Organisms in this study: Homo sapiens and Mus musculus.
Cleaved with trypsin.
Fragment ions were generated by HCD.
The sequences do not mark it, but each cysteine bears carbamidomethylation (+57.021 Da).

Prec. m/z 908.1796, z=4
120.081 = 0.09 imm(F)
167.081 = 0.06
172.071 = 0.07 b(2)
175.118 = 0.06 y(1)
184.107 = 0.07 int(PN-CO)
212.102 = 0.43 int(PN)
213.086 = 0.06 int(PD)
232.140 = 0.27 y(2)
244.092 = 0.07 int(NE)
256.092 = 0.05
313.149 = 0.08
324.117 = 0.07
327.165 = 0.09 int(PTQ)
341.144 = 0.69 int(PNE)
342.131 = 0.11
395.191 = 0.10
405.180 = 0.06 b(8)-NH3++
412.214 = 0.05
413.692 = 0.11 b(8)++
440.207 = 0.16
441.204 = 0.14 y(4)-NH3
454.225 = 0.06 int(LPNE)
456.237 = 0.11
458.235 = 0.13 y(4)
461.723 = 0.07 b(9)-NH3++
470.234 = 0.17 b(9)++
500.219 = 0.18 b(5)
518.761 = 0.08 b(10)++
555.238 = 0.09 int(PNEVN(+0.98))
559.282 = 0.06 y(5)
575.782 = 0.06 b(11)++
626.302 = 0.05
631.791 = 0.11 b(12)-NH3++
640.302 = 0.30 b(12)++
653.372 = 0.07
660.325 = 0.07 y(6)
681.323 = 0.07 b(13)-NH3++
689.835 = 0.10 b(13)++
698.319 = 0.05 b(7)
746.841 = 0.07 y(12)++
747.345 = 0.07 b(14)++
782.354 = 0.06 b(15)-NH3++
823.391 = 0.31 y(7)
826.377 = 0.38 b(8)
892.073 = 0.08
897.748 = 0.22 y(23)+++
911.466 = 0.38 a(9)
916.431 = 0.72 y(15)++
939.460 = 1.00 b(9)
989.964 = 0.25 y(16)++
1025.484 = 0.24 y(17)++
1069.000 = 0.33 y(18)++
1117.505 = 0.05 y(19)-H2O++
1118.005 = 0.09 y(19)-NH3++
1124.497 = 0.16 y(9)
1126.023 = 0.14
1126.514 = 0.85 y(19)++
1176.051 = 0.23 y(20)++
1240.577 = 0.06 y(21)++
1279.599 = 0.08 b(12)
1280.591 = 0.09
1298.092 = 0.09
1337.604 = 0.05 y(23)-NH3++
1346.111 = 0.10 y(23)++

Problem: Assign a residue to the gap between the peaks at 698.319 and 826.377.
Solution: The step is 128.058; glutamine (Q) has residue mass 128.059 and matches it.

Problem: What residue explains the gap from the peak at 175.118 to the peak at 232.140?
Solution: They sit 57.022 apart, and that matches glycine (G) (residue mass 57.021).

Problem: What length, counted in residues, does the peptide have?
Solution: 32 residues in total.

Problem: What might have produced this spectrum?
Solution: GNDGRPTQLPNEVN(+0.98)SAFPLERPDWDYTTPEGR (confidence 0.98)

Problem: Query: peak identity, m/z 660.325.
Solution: Identity of m/z 660.325: y(6) - the last 6 residues (TTPEGR), charge 1+.

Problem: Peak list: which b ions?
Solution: b2, b5, b7, b8, b9, b10, b11, b12, b13 and b14.